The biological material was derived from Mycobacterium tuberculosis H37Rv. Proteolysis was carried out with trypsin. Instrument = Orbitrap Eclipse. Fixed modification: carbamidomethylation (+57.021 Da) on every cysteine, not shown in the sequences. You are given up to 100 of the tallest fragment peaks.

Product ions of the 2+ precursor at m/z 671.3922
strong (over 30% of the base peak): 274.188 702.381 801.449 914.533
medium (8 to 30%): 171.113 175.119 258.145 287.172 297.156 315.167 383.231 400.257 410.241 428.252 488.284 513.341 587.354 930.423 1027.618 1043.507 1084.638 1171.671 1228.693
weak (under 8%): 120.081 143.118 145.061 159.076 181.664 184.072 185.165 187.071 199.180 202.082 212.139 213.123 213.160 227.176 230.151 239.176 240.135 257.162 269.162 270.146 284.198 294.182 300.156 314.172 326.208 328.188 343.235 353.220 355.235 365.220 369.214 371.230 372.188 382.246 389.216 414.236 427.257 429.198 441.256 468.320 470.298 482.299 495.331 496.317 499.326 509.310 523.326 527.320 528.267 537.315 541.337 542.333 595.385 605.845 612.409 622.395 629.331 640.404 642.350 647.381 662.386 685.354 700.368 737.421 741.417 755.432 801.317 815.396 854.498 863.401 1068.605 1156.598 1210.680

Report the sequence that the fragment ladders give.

The precursor m/z of 671.3922 at charge 2+ translates to a neutral mass of 1340.770 Da.

From the C-terminus, the y series, with water plus one proton (19.018) as its origin:
y1 175.119: +156.101 = R
y2 274.188: +99.069 = V
y3 389.216: +115.028 = D
y4 488.284: +99.068 = V
y5 587.354: +99.070 = V
y6 702.381: +115.027 = D
y7 801.449: +99.068 = V
y8 914.533: +113.084 = L/I
y9 1027.618: +113.085 = L/I
y10 1084.638: +57.020 = G
y11 1171.671: +87.033 = S
y12 1228.693: +57.022 = G
From the end of the y ladder to the whole peptide (MH+): 113.08 = L/I

Start at 1.007 (a proton) and follow the b series from the N-terminus:
b2 171.113: +170.106 = a gap that may be A + V, or G + L/I (this step gives no order)
b3 258.145: +87.032 = S
b4 315.167: +57.022 = G
b5 428.252: +113.085 = L/I
b6 541.337: +113.085 = L/I
b7 640.404: +99.067 = V
b8 755.432: +115.028 = D
b9 854.498: +99.066 = V
b11 1068.605: +214.107 = a gap that may be D + V (this step gives no order)
Step from the last b ion to MH+ less water: 255.16 = a gap that may be R + V (this step gives no order)

Matched to IGSGLLVDVVDVR, 1340.766 Da calc. These steps cannot tell L from I.

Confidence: confident
Fragment annotation: 801.449 = y7, 914.533 = y8, 702.381 = y6, 274.188 = y2, 400.257 = a5, 315.167 = b4, 587.354 = y5, 428.252 = b5, 1228.693 = y12, 287.172 = a4, 1084.638 = y10, 1027.618 = y9, 258.145 = b3, 1171.671 = y11, 410.241 = b5-H2O, 171.113 = b2, 513.341 = a6, 488.284 = y4, 297.156 = b4-H2O, 175.119 = y1, 523.326 = b6-H2O, 389.216 = y3, 541.337 = b6, 284.198 = int GLL, 371.230 = int SGLL, 184.072 = int GSG-H2O, 199.180 = int LL-CO, 143.118 = a2, 662.386 = parent-H2O(2+), 240.135 = b3-H2O, 755.432 = b8, 622.395 = b7-H2O, 640.404 = b7, 227.176 = int LL, 612.409 = a7, 145.061 = int GS, 314.172 = int VDV, 185.165 = int LV-CO, 427.257 = int LVDV, 328.188 = int LVD, 257.162 = y2-NH3, 372.188 = y3-NH3, 202.082 = int GSG, 1210.680 = y12-H2O, 230.151 = a3, 854.498 = b9, 605.845 = y12-H2O(2+), 685.354 = y6-NH3, 429.198 = int DVVD, 213.160 = int LV, 737.421 = b8-H2O, 1068.605 = b11
Another precursor seems to contribute: DAIIDDASTFFK [z=2] - 187.071 = b2, 294.182 = y2, 300.156 = b3, 528.267 = b5, 629.331 = y5, 700.368 = y6, 815.396 = y7, 930.423 = y8, 1043.507 = y9, 1156.598 = y10